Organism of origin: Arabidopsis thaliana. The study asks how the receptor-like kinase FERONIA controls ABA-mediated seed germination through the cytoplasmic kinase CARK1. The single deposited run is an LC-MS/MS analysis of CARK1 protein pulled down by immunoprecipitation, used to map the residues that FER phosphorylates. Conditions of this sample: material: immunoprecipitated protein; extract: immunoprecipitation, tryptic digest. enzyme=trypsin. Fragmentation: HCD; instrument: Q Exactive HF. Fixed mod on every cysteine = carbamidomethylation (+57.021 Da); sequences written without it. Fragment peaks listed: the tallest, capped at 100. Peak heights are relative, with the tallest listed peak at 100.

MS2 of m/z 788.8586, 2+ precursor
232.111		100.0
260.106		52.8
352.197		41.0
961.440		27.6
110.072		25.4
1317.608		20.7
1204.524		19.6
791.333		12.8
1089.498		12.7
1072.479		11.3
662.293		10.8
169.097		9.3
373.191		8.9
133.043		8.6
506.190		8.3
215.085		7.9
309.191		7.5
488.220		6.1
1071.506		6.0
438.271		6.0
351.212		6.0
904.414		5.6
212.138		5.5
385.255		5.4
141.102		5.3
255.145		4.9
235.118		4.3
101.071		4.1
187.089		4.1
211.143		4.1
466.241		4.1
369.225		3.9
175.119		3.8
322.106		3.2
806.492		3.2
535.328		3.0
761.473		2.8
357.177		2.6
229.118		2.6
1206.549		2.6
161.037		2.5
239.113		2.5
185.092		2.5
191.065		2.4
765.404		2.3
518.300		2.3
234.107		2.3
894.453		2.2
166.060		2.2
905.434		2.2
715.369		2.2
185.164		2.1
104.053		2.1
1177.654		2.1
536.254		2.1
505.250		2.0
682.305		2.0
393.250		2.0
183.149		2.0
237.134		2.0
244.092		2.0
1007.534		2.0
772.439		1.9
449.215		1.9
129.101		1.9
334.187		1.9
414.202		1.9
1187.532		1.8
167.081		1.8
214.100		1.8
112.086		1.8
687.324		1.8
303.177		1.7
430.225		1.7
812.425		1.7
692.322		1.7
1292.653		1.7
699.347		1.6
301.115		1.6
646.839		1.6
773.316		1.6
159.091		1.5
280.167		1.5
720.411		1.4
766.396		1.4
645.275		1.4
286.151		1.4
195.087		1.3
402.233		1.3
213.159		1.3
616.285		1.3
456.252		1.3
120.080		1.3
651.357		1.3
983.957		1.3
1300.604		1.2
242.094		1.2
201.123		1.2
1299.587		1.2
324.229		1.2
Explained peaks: 191.065: y2, 322.106: y3, 506.190: y5, 662.293: y6, 791.333: y7, 904.414: y8, 961.440: y9, 1089.498: y10, 1204.524: y11, 1317.608: y12, 260.106: b2, 373.191: b3, 488.220: b4, 773.316: y7-H2O, 1072.479: y10-NH3, 536.254: y10-H2O²⁺, 1299.587: y12-H2O, 242.094: b2-H2O, 133.043: a1, 232.111: a2, 167.081: internal PS-H2O, 185.092: internal PS, 185.164: internal VL-CO, 201.123: internal LD-CO, 213.159: internal VL, 229.118: internal LD, 244.092: internal DQ, 286.151: internal ER, 301.115: internal DQG, 357.177: internal LDQ, 456.252: internal GIER, 101.071: immonium Q, 104.053: immonium M, 112.086: immonium R-NH3
First choice: CVLDQGIERPSMGD
Confidence: high, 99%
PTMs: only the fixed ones
Elemental formula: C63H105N19O24S2
Calculated monoisotopic mass: 1575.7021 Da
Precursor mass error: +0.3 ppm
Matched intensity: 59%
Bonds covered: 10 of 13
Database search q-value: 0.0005
Order taken from the database: C1-V2, P10-S11, G13-D14